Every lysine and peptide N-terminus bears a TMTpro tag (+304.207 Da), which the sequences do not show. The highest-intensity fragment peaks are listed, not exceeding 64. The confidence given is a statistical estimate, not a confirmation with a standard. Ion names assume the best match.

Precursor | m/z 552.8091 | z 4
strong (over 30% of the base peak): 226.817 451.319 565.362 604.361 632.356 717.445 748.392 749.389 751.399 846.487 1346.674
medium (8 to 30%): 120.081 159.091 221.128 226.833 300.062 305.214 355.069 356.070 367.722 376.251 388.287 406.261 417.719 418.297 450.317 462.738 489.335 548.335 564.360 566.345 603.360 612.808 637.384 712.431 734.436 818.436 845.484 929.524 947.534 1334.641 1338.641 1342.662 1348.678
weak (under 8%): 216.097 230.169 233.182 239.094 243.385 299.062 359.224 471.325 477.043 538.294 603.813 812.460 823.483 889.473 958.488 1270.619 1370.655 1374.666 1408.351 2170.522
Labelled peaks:
  159.091 imm(W)
  305.214 tag ion
  367.722 y4++
  406.261 b1+
  451.319 y1+
  548.335 y2-H2O+
  566.345 y2+
  604.361 a3+
  632.356 b3+
  637.384 y3+
  734.436 y4+
  818.436 b4+
  889.473 b5+
  958.488 b6-H2O+
Best hit: TPEWASQITGVPADK (0.99)
Molecular formula: C87[13C]14H160N20[15N]4O30; Monoisotopic mass: 2207.2083 Da; Explained intensity: 30%; Neutral mass: 2207.207 Da
Apparently also in the isolation window: AIDLETFNK/3 at m/z 553.66, with b2+ 489.335, y2+ 565.362, y3+ 712.431, b4+ 717.445, b5+ 846.487, b6+ 947.534

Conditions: Enzyme used for proteolysis: trypsin. Data acquired on Orbitrap Fusion Lumos.